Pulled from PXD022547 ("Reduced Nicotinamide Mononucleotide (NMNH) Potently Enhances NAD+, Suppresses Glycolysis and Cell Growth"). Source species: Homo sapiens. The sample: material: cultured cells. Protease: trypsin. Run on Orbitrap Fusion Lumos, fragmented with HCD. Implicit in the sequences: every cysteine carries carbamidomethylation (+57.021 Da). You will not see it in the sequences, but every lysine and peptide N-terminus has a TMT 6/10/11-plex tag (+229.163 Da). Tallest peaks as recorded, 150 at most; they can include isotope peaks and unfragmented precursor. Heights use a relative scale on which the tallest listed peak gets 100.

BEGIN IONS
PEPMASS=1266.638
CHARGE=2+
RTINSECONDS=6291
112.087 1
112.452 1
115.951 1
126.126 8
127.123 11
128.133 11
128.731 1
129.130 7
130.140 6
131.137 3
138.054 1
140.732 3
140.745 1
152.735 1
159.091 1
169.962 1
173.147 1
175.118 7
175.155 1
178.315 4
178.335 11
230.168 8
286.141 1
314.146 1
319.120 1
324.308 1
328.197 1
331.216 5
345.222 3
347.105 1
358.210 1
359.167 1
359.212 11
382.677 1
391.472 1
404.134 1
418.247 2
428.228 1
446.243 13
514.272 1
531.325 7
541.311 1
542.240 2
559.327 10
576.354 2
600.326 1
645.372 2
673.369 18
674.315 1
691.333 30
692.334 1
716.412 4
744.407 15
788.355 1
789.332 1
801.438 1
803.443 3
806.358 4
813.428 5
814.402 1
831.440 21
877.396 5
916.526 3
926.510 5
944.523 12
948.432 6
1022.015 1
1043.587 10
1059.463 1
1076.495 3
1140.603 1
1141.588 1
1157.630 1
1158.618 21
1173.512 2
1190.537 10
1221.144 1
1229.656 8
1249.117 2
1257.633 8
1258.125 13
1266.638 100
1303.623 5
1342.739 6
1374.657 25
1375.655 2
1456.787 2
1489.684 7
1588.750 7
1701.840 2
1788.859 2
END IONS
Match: ESLNASIVDAINQAADCWGIR [0.99]
PTMs: only the fixed ones
Molecular formula: C105[13C]4H175N30[15N]O36S
Calculated monoisotopic mass: 2531.2641 Da
Matched intensity: 90%
Bonds covered: 18 of 20
Labelled peaks:
mz,ion
1266.638,parent^2
691.333,y5
1374.657,y12
1158.618,b9
831.440,b6
673.369,b4
744.407,b5
446.243,b2
1258.125,parent-18^2 isotope
944.523,b7
127.123,tag reporter
359.212,b1
128.133,tag reporter
1190.537,y10
1043.587,b8
559.327,b3
230.168,tag ion
1229.656,b10
126.126,tag reporter
1257.633,parent-18^2
129.130,tag reporter
175.118,y1
1489.684,y13
1588.750,y14
130.140,tag reporter
948.432,y8
1342.739,b11
331.216,a1
926.510,b7-18
877.396,y7
813.428,b6-18
1303.623,y11
716.412,a5
806.358,y6
803.443,a6
131.137,tag reporter
916.526,a7
1076.495,y9
345.222,y3
418.247,a2
1788.859,y16
645.372,a4
1173.512,y10-17
1456.787,b12
1701.840,y15
1375.655,y12 isotope
1141.588,b9-17
1059.463,y9-17
789.332,y6-17
514.272,y4-17
328.197,y3-17
1140.603,b9-18
541.311,b3-18
314.146,int NQA
788.355,y6-18
159.091,imm. W
428.228,b2-18
692.334,y5 isotope
286.141,int VDA
112.087,imm. R-17